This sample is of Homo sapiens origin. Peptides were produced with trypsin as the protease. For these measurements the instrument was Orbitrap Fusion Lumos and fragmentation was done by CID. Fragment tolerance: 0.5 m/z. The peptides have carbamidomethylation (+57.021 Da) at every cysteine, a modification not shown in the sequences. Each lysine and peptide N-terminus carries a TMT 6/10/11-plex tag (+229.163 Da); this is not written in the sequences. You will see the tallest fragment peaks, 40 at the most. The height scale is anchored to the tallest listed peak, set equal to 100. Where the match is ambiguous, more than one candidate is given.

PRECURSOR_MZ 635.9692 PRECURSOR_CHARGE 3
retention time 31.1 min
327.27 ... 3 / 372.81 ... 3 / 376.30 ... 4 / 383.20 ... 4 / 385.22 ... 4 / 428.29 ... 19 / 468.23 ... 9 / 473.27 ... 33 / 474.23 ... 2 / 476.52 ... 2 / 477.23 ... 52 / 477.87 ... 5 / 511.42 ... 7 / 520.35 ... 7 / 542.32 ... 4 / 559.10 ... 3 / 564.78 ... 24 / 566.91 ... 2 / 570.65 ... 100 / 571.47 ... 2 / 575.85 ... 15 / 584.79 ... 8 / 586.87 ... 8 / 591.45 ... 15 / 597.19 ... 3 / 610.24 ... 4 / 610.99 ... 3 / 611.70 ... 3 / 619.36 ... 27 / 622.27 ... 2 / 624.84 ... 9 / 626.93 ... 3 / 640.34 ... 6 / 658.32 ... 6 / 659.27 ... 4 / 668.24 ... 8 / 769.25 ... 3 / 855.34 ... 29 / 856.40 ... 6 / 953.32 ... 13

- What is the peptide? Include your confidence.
  VETVS(+79.97)QPSES(+79.97)PK
Posterior probability: 95%

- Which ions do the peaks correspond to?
  y1 376.30, y2 473.27, y4 769.25, y4^2 385.22, b4 658.32, y3-98 542.32, y3-18 622.27, y8-98^2 575.85, b8-98^2 520.35, b9-98^2 584.79, b10-98^2 668.24, b6-98^2 or y6-98^2 428.29, b6-18^2 or y6-18^2 468.23, y6^2 or b6^2 477.23, y8^2 or b9-18^2 624.84, b6-98 or y6-98 855.34, y6 or b6 953.32, y2+i 474.23

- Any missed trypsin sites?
  None present.

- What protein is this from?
  Protein SCAF11 (SCAF11, Q99590), residues 767 to 778.

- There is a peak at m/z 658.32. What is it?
  At m/z 658.32: b4, corresponding to the first 4 residues (VETV), charge 1+.